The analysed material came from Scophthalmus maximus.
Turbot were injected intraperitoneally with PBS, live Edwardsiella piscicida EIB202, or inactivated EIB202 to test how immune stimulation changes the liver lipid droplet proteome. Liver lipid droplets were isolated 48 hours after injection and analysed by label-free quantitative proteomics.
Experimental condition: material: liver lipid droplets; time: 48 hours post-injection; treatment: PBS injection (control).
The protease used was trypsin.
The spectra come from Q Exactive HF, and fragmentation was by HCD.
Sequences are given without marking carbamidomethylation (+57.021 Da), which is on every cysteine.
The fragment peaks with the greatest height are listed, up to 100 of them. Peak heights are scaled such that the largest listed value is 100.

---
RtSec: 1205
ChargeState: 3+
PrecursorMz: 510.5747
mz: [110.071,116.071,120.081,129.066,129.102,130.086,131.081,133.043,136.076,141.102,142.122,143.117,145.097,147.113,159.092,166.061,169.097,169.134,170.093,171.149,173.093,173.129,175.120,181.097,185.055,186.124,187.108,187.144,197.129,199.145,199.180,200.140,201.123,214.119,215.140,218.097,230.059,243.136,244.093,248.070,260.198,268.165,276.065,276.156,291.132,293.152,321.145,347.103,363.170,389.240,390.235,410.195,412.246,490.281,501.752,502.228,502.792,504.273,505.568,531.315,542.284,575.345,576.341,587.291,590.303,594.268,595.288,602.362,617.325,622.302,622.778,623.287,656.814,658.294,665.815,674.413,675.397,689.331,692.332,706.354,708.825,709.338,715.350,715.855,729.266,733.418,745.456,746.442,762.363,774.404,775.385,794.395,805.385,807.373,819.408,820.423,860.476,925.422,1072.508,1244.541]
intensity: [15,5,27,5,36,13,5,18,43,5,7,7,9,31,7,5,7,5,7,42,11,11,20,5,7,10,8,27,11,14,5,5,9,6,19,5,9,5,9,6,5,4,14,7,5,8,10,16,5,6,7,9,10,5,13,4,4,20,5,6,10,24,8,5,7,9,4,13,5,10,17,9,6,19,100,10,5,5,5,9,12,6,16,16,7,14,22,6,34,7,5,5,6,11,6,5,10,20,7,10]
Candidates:
#1 LTAGN[Deamidated]FYGDAEKDK 98%
Formula: C67H100N16O25
Precursor error: -1.5 ppm
Bonds covered: 10 of 13
Order not shown by the fragments: G8-D9, A10-E11, K12-D13
Fragment annotation: 147.113 y1 | 390.235 y3 | 590.303 y5 | 762.363 y7 | 925.422 y8 | 1072.508 y9 | 594.268 y10^2 | 1244.541 y11 | 622.778 y11^2 | 658.294 y12^2 | 708.825 y13^2 | 215.140 b2 | 129.102 y1-18 | 130.086 y1-17 | 187.108 y3-17^2 | 197.129 b2-18 | 268.165 b3-18 | 587.291 b6-18 | 807.373 b8-18 | 187.144 a2 | 244.093 internal AGN[Deamidated] | 120.081 imm. F | 136.076 imm. Y